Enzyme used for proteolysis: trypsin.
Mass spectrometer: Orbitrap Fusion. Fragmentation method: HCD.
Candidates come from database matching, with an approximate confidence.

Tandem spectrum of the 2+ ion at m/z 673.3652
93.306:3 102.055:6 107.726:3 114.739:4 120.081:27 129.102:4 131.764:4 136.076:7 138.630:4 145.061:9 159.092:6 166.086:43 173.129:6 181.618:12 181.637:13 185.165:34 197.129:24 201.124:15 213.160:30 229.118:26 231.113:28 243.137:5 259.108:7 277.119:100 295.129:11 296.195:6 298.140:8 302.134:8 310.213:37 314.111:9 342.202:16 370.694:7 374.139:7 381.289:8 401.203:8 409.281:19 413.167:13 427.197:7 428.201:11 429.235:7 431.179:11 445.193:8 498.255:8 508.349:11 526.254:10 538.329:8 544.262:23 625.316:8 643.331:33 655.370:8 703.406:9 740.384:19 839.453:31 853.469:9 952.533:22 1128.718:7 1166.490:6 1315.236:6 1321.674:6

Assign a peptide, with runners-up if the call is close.
* VLESDVPVLVEF - 99%

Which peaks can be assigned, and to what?
| m/z | ion |
|---|---|
| 166.09 | y_1+ |
| 295.13 | y_2+ |
| 703.41 | y_6+ |
| 213.16 | b_2+ |
| 342.20 | b_3+ |
| 429.24 | b_4+ |
| 544.26 | b_5+ |
| 643.33 | b_6+ |
| 740.38 | b_7+ |
| 839.45 | b_8+ |
| 952.53 | b_9+ |
| 277.12 | y_2-H2O+ |
| 526.25 | b_5-H2O+ |
| 625.32 | b_6-H2O+ |
| 185.17 | a_2+ |
| 197.13 | internal VP |
| 201.12 | internal VE-CO |
| 229.12 | internal VE |
| 296.20 | internal VPV |
| 302.13 | internal SDV |
| 310.21 | internal PVL |
| 409.28 | internal VPVL |
| 431.18 | internal ESDV |
| 445.19 | internal LESD |
| 102.06 | immonium E |
| 120.08 | immonium F |

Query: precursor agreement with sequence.
Taking 673.3661 as the calculated m/z, the error equals -1.4 ppm.